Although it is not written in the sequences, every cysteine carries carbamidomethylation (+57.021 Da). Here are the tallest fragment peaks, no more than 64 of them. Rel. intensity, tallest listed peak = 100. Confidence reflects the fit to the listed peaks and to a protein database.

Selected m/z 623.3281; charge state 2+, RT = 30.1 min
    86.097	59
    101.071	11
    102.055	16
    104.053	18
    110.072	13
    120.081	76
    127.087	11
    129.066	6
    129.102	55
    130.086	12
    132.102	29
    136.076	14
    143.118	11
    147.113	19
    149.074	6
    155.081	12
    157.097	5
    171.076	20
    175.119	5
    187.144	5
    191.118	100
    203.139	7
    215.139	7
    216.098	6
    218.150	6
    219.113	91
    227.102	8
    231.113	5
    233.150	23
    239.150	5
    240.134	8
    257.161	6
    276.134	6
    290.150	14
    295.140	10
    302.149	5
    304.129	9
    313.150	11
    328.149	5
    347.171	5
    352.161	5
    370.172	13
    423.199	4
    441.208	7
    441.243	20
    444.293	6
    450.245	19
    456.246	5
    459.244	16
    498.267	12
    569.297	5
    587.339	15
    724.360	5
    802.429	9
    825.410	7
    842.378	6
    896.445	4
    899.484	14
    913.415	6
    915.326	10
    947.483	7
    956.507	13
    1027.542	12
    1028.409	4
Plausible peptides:
1. AFAGPSQKPETI (prob. 99%)
Chemical formula: C56H88N14O18
Mass error: +1.2 ppm
Share of listed intensity explained: 67%
Taxon: Homo sapiens
Cleavage: one end was not made by the enzyme
Explained peaks:
86.097: immonium L/I
101.071: immonium Q
102.055: immonium E
120.081: immonium F
127.087: internal GP-CO
129.066: internal AG
132.102: y1
155.081: internal GP
191.118: a2
215.139: y2-H2O
216.098: internal SQ
219.113: b2
227.102: internal PE
233.150: y2
257.161: internal QK
276.134: internal FAG
290.150: b3
295.140: internal PSQ-H2O
313.150: internal PSQ
328.149: internal PET
347.171: b4
370.172: internal GPSQ
441.243: internal PSQK
450.245: y8++
456.246: internal KPET
459.244: y4
587.339: y5
802.429: y7
899.484: y8
956.507: y9
1027.542: y10

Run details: The origin of the sample is Homo sapiens. Pulverized tendon solubilized in urea/NaCl/ProteaseMAX with bead disruption, reduced, alkylated, trypsin digested overnight, C18 cleanup; C18 EASY-spray nanoLC on Ultimate 3000 with Q Exactive HF, data-dependent HCD; label-free quantification. Recorded for this sample: material: Achilles tendon biopsy; clinical group: acute Achilles tendon rupture; method: C18 nanoLC, Q Exactive HF, data-dependent HCD. Protease: trypsin. Precursors were fragmented using HCD.